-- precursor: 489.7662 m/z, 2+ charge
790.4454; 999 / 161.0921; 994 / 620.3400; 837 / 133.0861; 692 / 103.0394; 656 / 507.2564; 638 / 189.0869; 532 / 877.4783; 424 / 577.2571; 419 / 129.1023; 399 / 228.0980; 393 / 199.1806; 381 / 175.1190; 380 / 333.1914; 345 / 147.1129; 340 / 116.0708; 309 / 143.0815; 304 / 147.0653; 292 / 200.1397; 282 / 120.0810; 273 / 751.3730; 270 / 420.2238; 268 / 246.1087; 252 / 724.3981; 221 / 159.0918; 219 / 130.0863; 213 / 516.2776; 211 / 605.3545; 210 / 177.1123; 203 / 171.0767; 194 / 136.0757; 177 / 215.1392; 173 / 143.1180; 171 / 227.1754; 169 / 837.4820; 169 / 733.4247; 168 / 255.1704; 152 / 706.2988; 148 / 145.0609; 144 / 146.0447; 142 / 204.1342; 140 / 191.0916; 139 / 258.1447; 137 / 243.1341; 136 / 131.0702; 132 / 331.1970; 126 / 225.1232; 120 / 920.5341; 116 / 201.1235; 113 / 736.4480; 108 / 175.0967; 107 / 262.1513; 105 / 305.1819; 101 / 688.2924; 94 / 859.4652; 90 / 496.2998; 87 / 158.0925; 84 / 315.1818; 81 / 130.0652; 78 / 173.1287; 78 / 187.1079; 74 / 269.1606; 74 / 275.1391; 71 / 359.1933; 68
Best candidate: TSGLLSSWK
Match confidence: 99%
PTMs: none | Molecular formula: C44H71N11O14 | Calculated mass: 977.5182 Da | Mass error: -0.4 ppm | Share of listed intensity explained: 53% | Cleavages seen: 8 of 8 | Order taken from the database: none
Ion assignments: y1 at 147.1129, y2 at 333.1914, y3 at 420.2238, y4 at 507.2564, y5 at 620.3400, y6 at 733.4247, y7 at 790.4454, y8 at 877.4783, b2 at 189.0869, b3 at 246.1087, b4 at 359.1933, y1-H2O at 129.1023, y1-NH3 at 130.0863, y2-H2O at 315.1818, y8-H2O at 859.4652, b2-H2O at 171.0767, b3-H2O at 228.0980, a2 at 161.0921, a4 at 331.1970, int. SG at 145.0609, int. LS-CO at 173.1287, int. LL-CO at 199.1806, int. LS at 201.1235, int. LL at 227.1754, int. SGL at 258.1447, immonium W at 159.0918

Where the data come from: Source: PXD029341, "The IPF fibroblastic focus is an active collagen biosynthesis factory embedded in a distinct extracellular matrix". Species sampled: Homo sapiens. The peptides result from digestion with trypsin. Which instrument and fragmentation? Q Exactive HF and HCD.